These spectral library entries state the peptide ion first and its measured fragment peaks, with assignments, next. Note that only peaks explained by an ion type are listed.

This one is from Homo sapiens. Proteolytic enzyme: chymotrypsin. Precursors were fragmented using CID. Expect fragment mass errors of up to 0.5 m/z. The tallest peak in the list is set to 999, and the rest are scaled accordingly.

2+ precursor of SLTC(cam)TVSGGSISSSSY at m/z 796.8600
530.2 90 y5
643.5 88 y6
644.3 384 b6-H2O
662.3 470 b6
663.4 55 b6 iso1
721.4 154 a7
730.4 96 y7
749.3 81 b7
787.8 236 prec-H2O++
844.2 234 y9
863.3 67 b9
931.5 999 y10
1030.5 58 y11
1045.5 110 b11-H2O
1063.4 47 b11
1150.5 49 b12
Confidence: very strong

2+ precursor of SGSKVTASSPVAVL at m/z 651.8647
231.2 54 y2
302.3 24 y3
360.2 46 b4
459.3 70 b5
498.3 111 y5
499.2 27 y5 iso1
543.3 19 b6-NH3
560.3 105 b6
561.3 21 b6 iso1
577.4 381 b13-H2O++
585.5 126 y6
586.5 999 b13++
631.4 138 b7
632.4 21 b7 iso1
643.0 119 prec-H2O++
672.4 42 y7
718.4 234 b8
719.3 53 b8 iso1
743.5 45 y8
787.4 27 b9-H2O
788.4 49 b9-NH3
805.4 115 b9
806.4 29 b9 iso1
844.5 22 y9
1001.5 108 b11
1002.5 31 b11 iso1
1072.6 197 b12
1073.6 62 b12 iso1
Confidence: very strong

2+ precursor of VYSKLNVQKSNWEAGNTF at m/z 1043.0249
804.6 879 b7
824.6 340 y7 or b14++
960.6 917 b17++
1025.5 999 y9
1035.0 353 prec-NH3++
1060.6 318 b9
1153.4 558 y10
1261.7 420 b11
1262.8 182 b11 iso1
1281.6 333 y11
1282.6 199 y11 iso1
1448.0 280 b12
1576.9 287 b13
1578.1 253 b13 iso1
1647.9 252 b14
Confidence: very strong

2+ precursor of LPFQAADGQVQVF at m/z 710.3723
265.1 236 y2
393.2 212 y3
492.2 83 y4
557.3 83 b5
701.3 270 prec-H2O++
743.4 125 b7
928.4 491 b9
929.5 186 b9 iso1
1027.5 484 b10
1028.5 157 b10 iso1
1155.6 999 b11
1156.6 345 b11 iso1
Confidence: strong

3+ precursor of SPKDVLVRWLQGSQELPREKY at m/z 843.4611
692.4 447 y5
693.4 245 y5 iso1
739.5 187 b7
782.4 702 y19+++
783.3 999 b20+++
805.5 323 y6
814.8 267 y20+++
817.7 192 y13++
895.7 342 y14++ or b8
919.2 393 b16++
934.4 160 y7
945.2 326 y15++
1051.4 558 y17++
1108.8 670 y18++
1206.6 223 y10
Confidence: very strong